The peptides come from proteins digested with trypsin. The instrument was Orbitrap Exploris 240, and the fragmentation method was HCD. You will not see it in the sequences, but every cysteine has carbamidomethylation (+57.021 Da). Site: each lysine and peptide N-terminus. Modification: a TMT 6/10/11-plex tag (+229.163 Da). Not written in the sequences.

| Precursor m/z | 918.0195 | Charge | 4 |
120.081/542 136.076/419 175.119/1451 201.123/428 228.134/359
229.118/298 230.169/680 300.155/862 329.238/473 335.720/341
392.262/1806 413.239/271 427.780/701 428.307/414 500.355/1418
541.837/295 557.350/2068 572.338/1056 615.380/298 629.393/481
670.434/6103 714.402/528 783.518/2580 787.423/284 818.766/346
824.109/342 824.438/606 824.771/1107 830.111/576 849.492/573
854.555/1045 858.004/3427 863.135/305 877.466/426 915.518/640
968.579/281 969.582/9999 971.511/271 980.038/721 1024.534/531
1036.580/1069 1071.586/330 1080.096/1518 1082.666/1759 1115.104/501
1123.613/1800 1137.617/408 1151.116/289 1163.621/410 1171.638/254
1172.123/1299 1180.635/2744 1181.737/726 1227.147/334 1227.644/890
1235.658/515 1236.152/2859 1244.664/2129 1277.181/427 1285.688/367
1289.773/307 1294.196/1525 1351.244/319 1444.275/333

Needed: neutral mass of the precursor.
Computed: 3668.049 Da. Method: (m/z − 1.00728) × 4.

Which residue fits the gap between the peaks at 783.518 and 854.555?
The two peaks differ by 71.037; this matches alanine (A), residue mass 71.037.

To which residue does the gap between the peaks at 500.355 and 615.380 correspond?
For a gap of 115.025, the match is aspartate (D), with residue mass 115.027.

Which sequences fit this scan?
VVELLADIVQNSSLEDSQIEKERDVILR
Confidence: high, 99%

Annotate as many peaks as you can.
175.119 = y1, 500.355 = y4, 615.380 = y5, 629.393 = y8 2+, 858.004 = y12 2+, 572.338 = y12 3+, 915.518 = y13 2+, 980.038 = y14 2+, 1036.580 = y15 2+, 1080.096 = y16 2+, 1123.613 = y17 2+, 1180.635 = y18 2+, 787.423 = y18 3+, 1244.664 = y19 2+, 830.111 = y19 3+, 1294.196 = y20 2+, 863.135 = y20 3+, 329.238 = b1, 428.307 = b2, 557.350 = b3, 670.434 = b4, 783.518 = b5, 854.555 = b6, 969.582 = b7, 1082.666 = b8, 1181.737 = b9, 849.492 = y12-NH3 2+, 1071.586 = y16-NH3 2+, 1115.104 = y17-NH3 2+, 1171.638 = y18-H2O 2+, 1172.123 = y18-NH3 2+, 1235.658 = y19-H2O 2+, 1236.152 = y19-NH3 2+, 1285.688 = y20-NH3 2+, 201.123 = int. SL, 228.134 = int. VQ, 229.118 = int. VE, 300.155 = int. LAD, 413.239 = int. LLAD, 230.169 = cleaved tag

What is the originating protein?
Cytochrome b-c1 complex subunit 1, mitochondrial (Uqcrc1, Q9CZ13), residues 143 to 170.